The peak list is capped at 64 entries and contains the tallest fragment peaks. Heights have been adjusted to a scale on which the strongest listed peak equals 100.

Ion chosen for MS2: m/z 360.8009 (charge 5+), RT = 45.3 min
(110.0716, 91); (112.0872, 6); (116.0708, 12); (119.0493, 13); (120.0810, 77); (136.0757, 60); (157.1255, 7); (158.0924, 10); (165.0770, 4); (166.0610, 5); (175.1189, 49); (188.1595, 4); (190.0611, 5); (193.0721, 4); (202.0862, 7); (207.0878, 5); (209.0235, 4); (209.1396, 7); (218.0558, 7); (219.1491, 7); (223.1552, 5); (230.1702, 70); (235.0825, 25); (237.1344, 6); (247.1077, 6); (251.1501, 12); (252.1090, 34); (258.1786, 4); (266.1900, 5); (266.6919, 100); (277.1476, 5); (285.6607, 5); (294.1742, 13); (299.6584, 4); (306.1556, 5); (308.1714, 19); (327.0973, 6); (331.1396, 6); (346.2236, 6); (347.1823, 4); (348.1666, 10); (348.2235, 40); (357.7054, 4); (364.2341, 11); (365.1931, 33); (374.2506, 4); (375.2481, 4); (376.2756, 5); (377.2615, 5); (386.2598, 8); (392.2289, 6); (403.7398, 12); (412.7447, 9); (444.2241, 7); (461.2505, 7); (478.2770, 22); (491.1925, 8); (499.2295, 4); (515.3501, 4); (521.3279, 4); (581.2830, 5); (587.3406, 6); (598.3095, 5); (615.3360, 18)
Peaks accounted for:
- 175.1189: y1
- 266.6919: y2²⁺
- 348.2235: y3²⁺
- 412.7447: y4²⁺
- 252.1090: b2
- 365.1931: b3
- 478.2770: b4
- 615.3360: b5
- 308.1714: b5²⁺
- 357.7054: b6²⁺
- 158.0924: y1-NH3
- 515.3501: y2-NH3
- 258.1786: y2-NH3²⁺
- 403.7398: y4-H2O²⁺
- 235.0825: b2-NH3
- 347.1823: b3-H2O
- 348.1666: b3-NH3
- 461.2505: b4-NH3
- 598.3095: b5-NH3
- 299.6584: b5-NH3²⁺
- 587.3406: a5
- 209.1396: HV-CO internal
- 223.1552: HL-CO internal
- 237.1344: HV internal
- 251.1501: HL internal
- 364.2341: HLL internal
- 499.2295: HVFD internal
- 521.3279: YK[+229.1629] internal
- 110.0716: imm. H
- 112.0872: imm. R-NH3
- 120.0810: imm. F
- 136.0757: imm. Y
- 230.1702: cleaved tag
Peptide matches:
  NHLLHVFDEYK[+229.1629]R, probability 99%
Mods: a TMT 6/10/11-plex tag on K11 | Explained intensity: 80% | Backbone bonds with an ion: 9 of 11 | Protein match: Annexin A4 (ANXA4, P09525) | Precursor neutral mass: 1798.968 Da

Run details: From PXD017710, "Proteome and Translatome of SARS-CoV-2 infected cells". The sample was taken from Homo sapiens. Sample details: run type: fraction series; material: cells; fraction: 5. The protease used was trypsin. MS2 spectra: HCD, acquired on Q Exactive HF.